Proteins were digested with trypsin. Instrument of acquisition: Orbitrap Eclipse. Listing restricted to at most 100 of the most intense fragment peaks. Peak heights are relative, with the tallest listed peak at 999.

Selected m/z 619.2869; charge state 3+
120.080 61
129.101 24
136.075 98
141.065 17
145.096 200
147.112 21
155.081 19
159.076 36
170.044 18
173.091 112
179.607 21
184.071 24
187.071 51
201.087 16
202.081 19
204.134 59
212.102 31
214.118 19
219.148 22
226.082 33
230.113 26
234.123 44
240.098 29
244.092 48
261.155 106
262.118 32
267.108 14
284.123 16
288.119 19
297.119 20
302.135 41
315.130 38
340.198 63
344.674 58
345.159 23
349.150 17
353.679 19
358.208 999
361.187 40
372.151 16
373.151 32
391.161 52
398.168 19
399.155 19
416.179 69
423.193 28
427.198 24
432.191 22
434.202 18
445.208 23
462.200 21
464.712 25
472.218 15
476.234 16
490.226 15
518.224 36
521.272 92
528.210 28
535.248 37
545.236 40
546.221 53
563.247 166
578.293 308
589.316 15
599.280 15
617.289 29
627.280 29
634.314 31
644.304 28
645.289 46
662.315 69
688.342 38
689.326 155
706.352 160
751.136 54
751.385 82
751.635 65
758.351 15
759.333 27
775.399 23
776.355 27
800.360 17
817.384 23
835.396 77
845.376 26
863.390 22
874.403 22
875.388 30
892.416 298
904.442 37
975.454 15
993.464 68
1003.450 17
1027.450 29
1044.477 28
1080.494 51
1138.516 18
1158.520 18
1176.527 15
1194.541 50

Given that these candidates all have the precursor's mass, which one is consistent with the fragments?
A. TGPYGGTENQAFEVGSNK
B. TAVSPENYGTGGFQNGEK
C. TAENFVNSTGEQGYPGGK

Final answer: C, TAENFVNSTGEQGYPGGK. b and y ions matched to peaks: 4 for A, 2 for B and 21 for C.

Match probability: 99%
Peak labels: 120.080 [imm. F]; 129.101 [y1-H2O]; 136.075 [imm. Y]; 141.065 [internal TG-H2O]; 145.096 [a2]; 147.112 [y1]; 155.081 [b2-H2O]; 159.076 [internal TG]; 173.091 [b2]; 179.607 [y4(2+)]; 184.071 [internal NS-H2O]; 187.071 [internal GE]; 201.087 [internal AE]; 202.081 [internal NS]; 204.134 [y2]; 212.102 [internal PGG]; 214.118 [internal VN]; 226.082 [internal EN-H2O]; 234.123 [internal NF-CO]; 244.092 [internal EN]; 261.155 [y3]; 262.118 [internal NF]; 284.123 [b3-H2O]; 288.119 [internal TGE]; 297.119 [internal AEN-H2O]; 302.135 [b3]; 315.130 [internal AEN]; 340.198 [y4-H2O]; 349.150 [internal QGY]; 353.679 [y7(2+)]; 358.208 [y4]; 361.187 [internal NFV]; 372.151 [internal GEQG]; 373.151 [internal ENF-H2O]; 391.161 [internal ENF]; 398.168 [b4-H2O]; 399.155 [b4-NH3]; 416.179 [b4]; 462.200 [internal AENF]; 490.226 [internal ENFV]; 521.272 [y5]; 535.248 [a5]; 545.236 [b5-H2O]; 546.221 [b5-NH3]; 563.247 [b5]; 578.293 [y6]; 644.304 [b6-H2O]; 645.289 [b6-NH3]; 662.315 [b6]; 689.326 [y7-NH3]; 706.352 [y7]; 758.351 [b7-H2O]; 759.333 [b7-NH3]; 776.355 [b7]; 817.384 [y8-H2O]; 835.396 [y8]; 845.376 [b8-H2O]; 863.390 [b8]; 874.403 [y9-H2O]; 875.388 [y9-NH3]; 892.416 [y9]; 975.454 [y10-H2O]; 993.464 [y10]; 1003.450 [b10-H2O]; 1080.494 [y11]; 1176.527 [y12-H2O]; 1194.541 [y12]